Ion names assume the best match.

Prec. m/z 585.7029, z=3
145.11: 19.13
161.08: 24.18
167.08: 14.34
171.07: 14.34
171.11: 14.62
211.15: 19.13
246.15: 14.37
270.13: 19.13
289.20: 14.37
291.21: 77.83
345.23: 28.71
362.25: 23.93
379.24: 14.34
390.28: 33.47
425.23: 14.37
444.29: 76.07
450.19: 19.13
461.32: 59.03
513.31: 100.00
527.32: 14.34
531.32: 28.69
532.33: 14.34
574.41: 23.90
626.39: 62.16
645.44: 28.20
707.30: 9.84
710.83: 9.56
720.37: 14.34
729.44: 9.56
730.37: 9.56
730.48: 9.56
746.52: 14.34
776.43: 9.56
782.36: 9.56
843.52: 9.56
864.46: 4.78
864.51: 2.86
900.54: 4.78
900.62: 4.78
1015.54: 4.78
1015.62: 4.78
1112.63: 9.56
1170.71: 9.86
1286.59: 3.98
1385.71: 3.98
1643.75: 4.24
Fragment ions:
  291.21 y1 +K(itraq4)
  390.28 y2 +V
  461.32 y3 +A
  574.41 y4 +L
  645.44 y5 +A
  843.52 y7 +PT
  900.54 y8 +G
  246.15 b1 +(itraq4)-T
  345.23 b2 +V
  444.29 b3 +V
  531.32 b4 +S
  513.31 b4-H2O
  626.39 b5-H2O
  171.11 internal-AV
  145.11 whole tag
Assignment: (itraq4)-TVVSIPNGPTALAVK(itraq4)
Confidence: fairly high, 90%
Calculated mass: 1754.0546 Da
Precursor mass error: +18.4 ppm
Share of listed intensity explained: 62%
Bond coverage: 11 of 14
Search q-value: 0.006
From protein: Fructose-bisphosphate aldolase (COLO4_26041, A0A1R3HYV1)
Residues: 188-202
Species: Corchorus olitorius
Observed mass: 1754.087 Da

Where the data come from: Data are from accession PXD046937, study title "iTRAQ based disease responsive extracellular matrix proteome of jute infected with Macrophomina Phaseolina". Sample source (organism): Corchorus olitorius. Conditions of this sample: run type: fraction series; material: seedling extracellular matrix; extract: CaCl2-extracted cell wall proteins; itraq mix: uninfected control (114), Macrophomina phaseolina infected 24 h (115), 48 h (116), 96 h (117); fraction: SCX fraction 1. The protein sample was treated with trypsin for digestion. Instrument = TripleTOF 6600.